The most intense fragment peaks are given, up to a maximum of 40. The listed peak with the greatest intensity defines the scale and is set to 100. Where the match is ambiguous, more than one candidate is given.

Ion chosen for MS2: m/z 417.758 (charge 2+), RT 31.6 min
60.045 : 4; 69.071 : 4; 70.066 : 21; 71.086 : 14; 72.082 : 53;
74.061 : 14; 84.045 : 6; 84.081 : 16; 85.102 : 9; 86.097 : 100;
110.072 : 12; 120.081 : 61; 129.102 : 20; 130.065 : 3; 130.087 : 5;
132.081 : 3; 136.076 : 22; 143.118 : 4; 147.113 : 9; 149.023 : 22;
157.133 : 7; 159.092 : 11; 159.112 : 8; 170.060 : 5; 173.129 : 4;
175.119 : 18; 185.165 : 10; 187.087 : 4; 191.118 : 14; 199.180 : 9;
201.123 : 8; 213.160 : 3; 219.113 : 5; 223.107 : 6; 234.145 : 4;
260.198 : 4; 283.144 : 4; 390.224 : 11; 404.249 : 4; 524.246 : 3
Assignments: {"147.113": "y1", "234.145": "y2", "404.249": "y4", "219.113": "b2", "129.102": "y1-18", "130.087": "y1-17", "191.118": "a2", "185.165": "internal-LV-28", "213.160": "internal-LV", "60.045": "imm. S", "72.082": "imm. V", "84.081": "imm. K-17", "86.097": "imm. L/I", "120.081": "imm. F"}
Best match: AFLVVASK - 95%
Modifications: none
Chemical formula: C40H67N9O10
Calculated monoisotopic mass: 833.5011 Da
Matched intensity: 56%
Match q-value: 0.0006
From protein: CAP N-terminal domain-containing protein (RRG08_013882, A0AAE0YM33)
Residues: 296-303
Taxon: Elysia crispata

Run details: The sample was obtained from Elysia crispata. Sample conditions: material: mucus; time: adult. Peptides were produced with trypsin as the protease. Acquisition: HCD on Q Exactive.